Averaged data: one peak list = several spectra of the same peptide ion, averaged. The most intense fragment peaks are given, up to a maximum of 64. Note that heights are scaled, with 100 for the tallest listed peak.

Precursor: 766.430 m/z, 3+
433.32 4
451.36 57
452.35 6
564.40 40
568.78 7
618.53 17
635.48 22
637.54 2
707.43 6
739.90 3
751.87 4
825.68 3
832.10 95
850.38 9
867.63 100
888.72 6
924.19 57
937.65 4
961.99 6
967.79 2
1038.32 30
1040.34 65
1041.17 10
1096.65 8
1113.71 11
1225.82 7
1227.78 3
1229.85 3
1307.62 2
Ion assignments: y1 451.36; y2 564.40; y3 635.48; b6 937.65; b8^2+ 568.78; b9^2+ 618.53; b14^2+ 832.10; b15^2+ 867.63; b16^2+ 924.19; b12-H2O^2+ 751.87; y1 13C 452.35
Plausible peptides: {"[iTRAQ8plex]-QC[Carbamidomethyl]SSGLQAVADVAAAIK[iTRAQ8plex]": "90%"}
Modified residues: an iTRAQ 8-plex tag on the N-terminus, carbamidomethylation on C2 and an iTRAQ 8-plex tag on K17
Formula: C84[13C]14H169N27[15N]2O31S
Monoisotopic mass: 2296.2670 Da
Residues the ladder does not order: Q1-L6, Q7-A8, A10-A14

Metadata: Organism of origin: Arabidopsis thaliana. Fragmented using CID. The fragment scans are low resolution (about ±0.5 m/z).